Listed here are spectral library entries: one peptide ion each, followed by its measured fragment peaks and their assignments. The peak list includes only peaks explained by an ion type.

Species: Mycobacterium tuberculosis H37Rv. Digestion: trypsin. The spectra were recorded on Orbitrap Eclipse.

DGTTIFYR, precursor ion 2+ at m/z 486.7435
m/z 699.382 (100) = y5,
m/z 598.335 (99) = y4,
m/z 175.119 (59) = y1,
m/z 338.183 (23) = y2,
m/z 357.140 (22) = b4-H2O,
m/z 800.427 (19) = y6,
m/z 420.225 (13) = y7-H2O²⁺,
m/z 256.093 (13) = b3-H2O,
m/z 158.092 (12) = y1-NH3,
m/z 321.156 (12) = y2-NH3
Posterior probability: 99%

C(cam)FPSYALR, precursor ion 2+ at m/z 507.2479
m/z 706.389 (100) = y6,
m/z 280.112 (62) = a2,
m/z 609.337 (16) = y5,
m/z 353.699 (12) = y6²⁺,
m/z 175.119 (10) = y1,
m/z 522.304 (6) = y4,
m/z 185.092 (6) = int PS,
m/z 133.043 (6) = a1,
m/z 120.081 (5) = immonium F,
m/z 689.365 (4) = y6-NH3,
m/z 308.107 (4) = b2,
m/z 136.076 (4) = immonium Y,
m/z 419.194 (3) = int PSYA,
m/z 251.104 (3) = int SY,
m/z 688.375 (3) = y6-H2O,
m/z 359.240 (2) = y3,
m/z 853.463 (2) = y7,
m/z 348.158 (2) = int PSY,
m/z 532.278 (2) = int PSYAL,
m/z 271.177 (2) = y2-NH3
Posterior probability: 99%

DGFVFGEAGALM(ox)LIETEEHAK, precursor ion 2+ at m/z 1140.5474
m/z 120.081 (100) = immonium F,
m/z 320.124 (82) = b3,
m/z 714.343 (26) = y6,
m/z 1265.672 (23) = y11-CH4SO,
m/z 355.209 (21) = y3,
m/z 843.388 (20) = y7,
m/z 956.471 (18) = y8,
m/z 1069.542 (15) = y9,
m/z 419.192 (15) = b4,
m/z 1152.597 (15) = y10-CH4SO,
m/z 304.165 (13) = int GFV,
m/z 110.071 (13) = immonium H,
m/z 613.299 (12) = y5,
m/z 1457.718 (11) = y13,
m/z 292.131 (11) = a3,
m/z 401.179 (10) = b4-H2O,
m/z 623.282 (9) = b6,
m/z 1051.548 (9) = y9-H2O,
m/z 242.148 (8) = int GAL,
m/z 258.110 (8) = int GEA
Posterior probability: 99%